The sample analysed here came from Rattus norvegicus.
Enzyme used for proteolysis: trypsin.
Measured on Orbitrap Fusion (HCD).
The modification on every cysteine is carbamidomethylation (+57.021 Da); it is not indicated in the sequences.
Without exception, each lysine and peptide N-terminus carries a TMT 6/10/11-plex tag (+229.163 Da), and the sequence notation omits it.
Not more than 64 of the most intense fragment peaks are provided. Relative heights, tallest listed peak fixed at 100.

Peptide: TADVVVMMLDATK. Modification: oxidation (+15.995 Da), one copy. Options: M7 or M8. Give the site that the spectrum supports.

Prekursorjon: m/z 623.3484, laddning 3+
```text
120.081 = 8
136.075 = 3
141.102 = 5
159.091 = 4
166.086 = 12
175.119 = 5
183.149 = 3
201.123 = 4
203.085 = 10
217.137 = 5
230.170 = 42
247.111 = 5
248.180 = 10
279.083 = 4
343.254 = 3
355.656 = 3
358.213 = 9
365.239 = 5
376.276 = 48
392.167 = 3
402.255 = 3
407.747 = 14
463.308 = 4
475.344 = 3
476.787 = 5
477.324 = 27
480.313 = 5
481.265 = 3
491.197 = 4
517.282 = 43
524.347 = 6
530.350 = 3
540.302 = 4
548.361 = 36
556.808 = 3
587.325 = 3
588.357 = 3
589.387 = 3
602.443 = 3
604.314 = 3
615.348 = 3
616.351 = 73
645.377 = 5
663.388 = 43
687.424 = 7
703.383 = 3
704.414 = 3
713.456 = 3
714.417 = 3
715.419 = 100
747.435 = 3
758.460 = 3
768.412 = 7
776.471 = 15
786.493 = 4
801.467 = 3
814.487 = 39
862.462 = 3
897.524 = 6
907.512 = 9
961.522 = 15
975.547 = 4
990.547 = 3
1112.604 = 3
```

The modification lies on M7, hence TADVVVM[Oxidation]MLDATK. The ion evidence from y6 at 907.512 and b7 at 961.522 matches a modified M7 and not a modification on M8.

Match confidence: confident
Matched peaks: 376.276 [y1], 477.324 [y2], 548.361 [y3], 663.388 [y4], 776.471 [y5], 907.512 [y6], 402.255 [b2], 517.282 [b3], 616.351 [b4], 715.419 [b5], 814.487 [b6], 961.522 [b7], 530.350 [y3-18], 645.377 [y4-18], 758.460 [y5-18], 990.547 [y7-64], 897.524 [b7-64], 588.357 [a4], 687.424 [a5], 786.493 [a6], 247.111 [VM[Oxidation] internal], 279.083 [M[Oxidation]M internal], 392.167 [M[Oxidation]ML internal], 230.170 [whole tag]